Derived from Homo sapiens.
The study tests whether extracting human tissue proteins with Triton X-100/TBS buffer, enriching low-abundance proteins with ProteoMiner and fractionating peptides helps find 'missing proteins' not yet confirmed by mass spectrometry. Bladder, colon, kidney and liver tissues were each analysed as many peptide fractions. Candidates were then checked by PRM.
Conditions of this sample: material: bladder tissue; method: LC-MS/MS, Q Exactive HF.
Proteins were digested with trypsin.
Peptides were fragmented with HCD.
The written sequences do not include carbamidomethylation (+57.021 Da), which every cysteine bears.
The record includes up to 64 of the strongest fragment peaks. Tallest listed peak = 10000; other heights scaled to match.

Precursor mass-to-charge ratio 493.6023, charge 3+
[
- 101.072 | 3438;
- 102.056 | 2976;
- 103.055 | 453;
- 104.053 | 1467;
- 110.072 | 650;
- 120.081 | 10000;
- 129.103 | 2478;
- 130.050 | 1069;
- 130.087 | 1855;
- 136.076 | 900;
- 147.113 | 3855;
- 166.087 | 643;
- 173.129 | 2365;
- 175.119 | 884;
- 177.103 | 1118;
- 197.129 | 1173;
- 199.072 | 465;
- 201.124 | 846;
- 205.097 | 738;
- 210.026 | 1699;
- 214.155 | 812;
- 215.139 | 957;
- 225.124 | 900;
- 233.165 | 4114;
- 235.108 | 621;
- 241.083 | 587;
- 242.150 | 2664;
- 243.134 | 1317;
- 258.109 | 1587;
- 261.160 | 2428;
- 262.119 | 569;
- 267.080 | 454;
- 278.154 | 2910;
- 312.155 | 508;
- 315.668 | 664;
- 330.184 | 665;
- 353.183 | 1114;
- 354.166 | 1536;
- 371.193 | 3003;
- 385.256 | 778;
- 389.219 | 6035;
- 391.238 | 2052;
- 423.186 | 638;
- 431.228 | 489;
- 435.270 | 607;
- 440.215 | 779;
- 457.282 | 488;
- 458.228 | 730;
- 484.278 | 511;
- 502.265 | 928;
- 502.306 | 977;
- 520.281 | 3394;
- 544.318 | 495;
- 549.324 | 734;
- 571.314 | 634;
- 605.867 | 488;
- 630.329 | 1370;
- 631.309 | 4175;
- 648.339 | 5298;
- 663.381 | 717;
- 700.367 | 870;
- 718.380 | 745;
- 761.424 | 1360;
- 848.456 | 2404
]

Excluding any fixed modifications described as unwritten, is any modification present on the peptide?
Nope.

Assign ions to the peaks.
101.072 is imm(Q); 102.056 is imm(E); 104.053 is imm(M); 120.081 is imm(F); 129.103 is y1-H2O; 130.087 is y1-NH3; 147.113 is y1; 173.129 is SL-CO internal; 201.124 is SL internal; 214.155 is LQ-CO internal; 215.139 is LE-CO internal; 225.124 is LE-H2O internal; 233.165 is a2; 242.150 is LQ internal; 243.134 is LE internal; 258.109 is QE internal; 261.160 is b2; 278.154 is y2; 315.668 is y5-H2O++; 353.183 is QLE-H2O internal; 371.193 is QLE internal; 389.219 is b3; 391.238 is y3; 458.228 is QLES internal; 484.278 is LQLE internal; 502.265 is y4-H2O; 502.306 is b4; 520.281 is y4; 630.329 is y5-H2O; 631.309 is y5-NH3; 648.339 is y5; 700.367 is b6-H2O; 718.380 is b6; 761.424 is y6; 848.456 is y7

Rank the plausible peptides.
FLQLESLQELMK (confidence 99%)

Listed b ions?
b2, b3, b4 and b6.

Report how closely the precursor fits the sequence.
Calculation gives m/z 493.6023, hence an error of 0.0 ppm.

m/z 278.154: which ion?
That's y2 at m/z 278.154, in other words the last 2 residues (MK), charge 1+.